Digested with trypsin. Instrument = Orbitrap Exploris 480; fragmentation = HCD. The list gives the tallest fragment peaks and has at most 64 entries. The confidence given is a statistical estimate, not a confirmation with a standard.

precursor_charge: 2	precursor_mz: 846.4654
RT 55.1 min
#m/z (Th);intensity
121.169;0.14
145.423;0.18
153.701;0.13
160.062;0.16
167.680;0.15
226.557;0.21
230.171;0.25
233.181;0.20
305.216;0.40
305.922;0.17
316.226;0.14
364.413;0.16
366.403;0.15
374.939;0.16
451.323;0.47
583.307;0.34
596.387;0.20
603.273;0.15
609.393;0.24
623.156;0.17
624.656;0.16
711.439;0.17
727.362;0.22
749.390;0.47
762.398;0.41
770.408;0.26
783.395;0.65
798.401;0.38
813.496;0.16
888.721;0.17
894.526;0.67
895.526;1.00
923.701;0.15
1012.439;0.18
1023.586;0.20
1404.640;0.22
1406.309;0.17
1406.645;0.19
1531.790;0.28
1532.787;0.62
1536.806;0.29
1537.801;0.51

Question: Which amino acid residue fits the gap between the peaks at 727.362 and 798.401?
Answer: Gap of 71.039 observed, consistent with residue mass 71.037 for alanine (A).

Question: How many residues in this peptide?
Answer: The peptide has 11 residues.

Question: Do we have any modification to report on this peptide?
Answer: Yes, this peptide has a TMTpro tag on the N-terminus and a TMTpro tag on K11.

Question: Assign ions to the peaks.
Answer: intact tag at 305.216, y1 at 451.323, b2 at 583.307, y3 at 609.393, b4 at 727.362, a5 at 770.408, b5 at 798.401, y6 at 894.526

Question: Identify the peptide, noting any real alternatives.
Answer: (tmtpro)-YDSGAPSTGTK(tmtpro)
Probability: 98%
Also possible: none close

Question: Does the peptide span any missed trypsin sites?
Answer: No, none.

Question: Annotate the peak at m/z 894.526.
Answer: You are looking at y6 at m/z 894.526, which corresponds to the last 6 residues (PSTGTK), charge 1+.

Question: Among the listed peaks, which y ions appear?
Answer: y1, y3 and y6.

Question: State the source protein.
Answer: Nuclear receptor corepressor 2 (Ncor2, Q9WU42), residues 1429 to 1439.